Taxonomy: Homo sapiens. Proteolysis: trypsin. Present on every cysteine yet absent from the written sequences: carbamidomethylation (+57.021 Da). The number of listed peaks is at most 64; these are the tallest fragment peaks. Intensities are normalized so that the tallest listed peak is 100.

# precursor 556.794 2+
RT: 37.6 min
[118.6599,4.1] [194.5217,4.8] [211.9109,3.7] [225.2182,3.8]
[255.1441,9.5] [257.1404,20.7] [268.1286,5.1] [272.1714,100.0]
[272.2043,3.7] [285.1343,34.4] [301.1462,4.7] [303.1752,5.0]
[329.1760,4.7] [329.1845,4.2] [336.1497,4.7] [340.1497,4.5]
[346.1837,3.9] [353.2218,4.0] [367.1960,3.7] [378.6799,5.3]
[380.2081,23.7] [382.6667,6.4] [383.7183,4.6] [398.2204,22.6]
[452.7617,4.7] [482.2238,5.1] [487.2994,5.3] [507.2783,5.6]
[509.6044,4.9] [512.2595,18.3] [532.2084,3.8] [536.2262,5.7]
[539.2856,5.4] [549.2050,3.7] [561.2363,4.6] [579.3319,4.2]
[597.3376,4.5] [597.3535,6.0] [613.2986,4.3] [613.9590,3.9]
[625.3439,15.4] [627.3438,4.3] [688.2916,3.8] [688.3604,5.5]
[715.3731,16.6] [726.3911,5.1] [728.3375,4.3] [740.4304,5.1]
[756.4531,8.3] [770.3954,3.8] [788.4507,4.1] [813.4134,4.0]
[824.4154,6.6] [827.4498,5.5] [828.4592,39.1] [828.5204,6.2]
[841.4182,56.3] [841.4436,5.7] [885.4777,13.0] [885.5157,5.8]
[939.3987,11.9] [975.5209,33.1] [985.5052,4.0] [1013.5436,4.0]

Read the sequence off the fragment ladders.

Charge 2+ and m/z 556.794 put the neutral mass of the precursor at 1111.573 Da.

In the y series, reading runs from the C-terminus and begins at water plus a proton (19.018):
y2 272.1714: +253.1536 = tentatively P + R, order unknown
y? 715.3731: +443.2017 = a stretch of undetermined residues
y? 828.4592: +113.0861 = L/I
y? 975.5209: +147.0617 = F
Going from the last y ion to the whole peptide (MH+): 137.06 = H

b fragments, read from the N-terminus, starting with one proton (1.007):
b2 285.1343: +284.1270 = tentatively F + H, order unknown
b3 398.2204: +113.0861 = L/I
b4 512.2595: +114.0391 = N
b5 625.3439: +113.0844 = L/I
b6 726.3911: +101.0472 = T
b7 841.4182: +115.0271 = D
What remains between the final b ion and the whole peptide (MH+, less water)? 253.15 = tentatively P + R, order unknown

These steps get as far as HFLNLTD{253.1536}, leaving the gaps open. L = Leu or Ile.

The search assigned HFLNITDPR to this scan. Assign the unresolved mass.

Gap 253.1536 -> PR (253.154)
Total: 1111.577 Da calculated, 1111.573 Da from the precursor.

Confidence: almost certain
Interpreted peaks:
272.1714,y(2)
841.4182,b(7)
828.4592,y(7)
285.1343,b(2)
975.5209,y(8)
380.2081,b(3)-H2O
398.2204,b(3)
257.1404,a(2)
512.2595,b(4)
715.3731,y(6)
625.3439,b(5)
255.1441,y(2)-NH3
597.3535,a(5)
726.3911,b(6)